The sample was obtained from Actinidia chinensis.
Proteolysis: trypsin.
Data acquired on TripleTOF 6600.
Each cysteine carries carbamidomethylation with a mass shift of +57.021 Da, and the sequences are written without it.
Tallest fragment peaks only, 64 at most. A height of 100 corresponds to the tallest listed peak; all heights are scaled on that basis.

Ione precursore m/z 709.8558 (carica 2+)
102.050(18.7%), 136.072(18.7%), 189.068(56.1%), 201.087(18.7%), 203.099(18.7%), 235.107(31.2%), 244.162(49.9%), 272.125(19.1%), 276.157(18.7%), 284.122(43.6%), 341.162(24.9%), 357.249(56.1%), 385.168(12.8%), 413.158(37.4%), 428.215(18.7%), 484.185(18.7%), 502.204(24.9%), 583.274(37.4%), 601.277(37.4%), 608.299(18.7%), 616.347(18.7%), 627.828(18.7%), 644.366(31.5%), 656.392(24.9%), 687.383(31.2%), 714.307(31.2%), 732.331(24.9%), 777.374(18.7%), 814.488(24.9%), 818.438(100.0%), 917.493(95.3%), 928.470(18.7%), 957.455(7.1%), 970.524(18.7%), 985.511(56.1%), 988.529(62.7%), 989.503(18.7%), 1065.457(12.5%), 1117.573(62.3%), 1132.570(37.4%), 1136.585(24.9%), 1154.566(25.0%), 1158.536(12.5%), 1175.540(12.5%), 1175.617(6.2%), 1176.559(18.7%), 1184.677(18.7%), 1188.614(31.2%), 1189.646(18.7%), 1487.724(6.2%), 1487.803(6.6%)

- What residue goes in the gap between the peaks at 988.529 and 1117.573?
  The gap is 129.044, which matches glutamate (E), residue mass 129.043.

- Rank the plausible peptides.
  * ETAEAVMCGLLPK [0.99]

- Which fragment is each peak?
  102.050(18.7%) unassigned, 136.072(18.7%) unassigned, 189.068(56.1%) unassigned, 201.087(18.7%) int. AE, 203.099(18.7%) a2, 235.107(31.2%) unassigned, 244.162(49.9%) y2, 272.125(19.1%) int. AEA, 276.157(18.7%) unassigned, 284.122(43.6%) b3-H2O, 341.162(24.9%) unassigned, 357.249(56.1%) y3, 385.168(12.8%) unassigned, 413.158(37.4%) unassigned, 428.215(18.7%) unassigned, 484.185(18.7%) unassigned, 502.204(24.9%) b5, 583.274(37.4%) b6-H2O, 601.277(37.4%) b6, 608.299(18.7%) unassigned, 616.347(18.7%) unassigned, 627.828(18.7%) unassigned, 644.366(31.5%) unassigned, 656.392(24.9%) unassigned, 687.383(31.2%) y6, 714.307(31.2%) b7-H2O, 732.331(24.9%) b7, 777.374(18.7%) unassigned, 814.488(24.9%) unassigned, 818.438(100.0%) y7, 917.493(95.3%) y8, 928.470(18.7%) unassigned, 957.455(7.1%) unassigned, 970.524(18.7%) unassigned, 985.511(56.1%) unassigned, 988.529(62.7%) y9, 989.503(18.7%) unassigned, 1065.457(12.5%) unassigned, 1117.573(62.3%) y10, 1132.570(37.4%) unassigned, 1136.585(24.9%) unassigned, 1154.566(25.0%) unassigned, 1158.536(12.5%) unassigned, 1175.540(12.5%) b11, 1175.617(6.2%) unassigned, 1176.559(18.7%) unassigned, 1184.677(18.7%) unassigned, 1188.614(31.2%) y11, 1189.646(18.7%) unassigned, 1487.724(6.2%) unassigned, 1487.803(6.6%) unassigned

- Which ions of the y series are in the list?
  y2, y3, y6, y7, y8, y9, y10 and y11.

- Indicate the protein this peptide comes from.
  Endoglucanase (CEY00_Acc04560, A0A2R6RMK2), residues 335 to 347 (other genes whose proteins hold it: 1).

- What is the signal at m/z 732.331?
  m/z 732.331 corresponds to b7, i.e. the first 7 residues (ETAEAVM), charge 1+.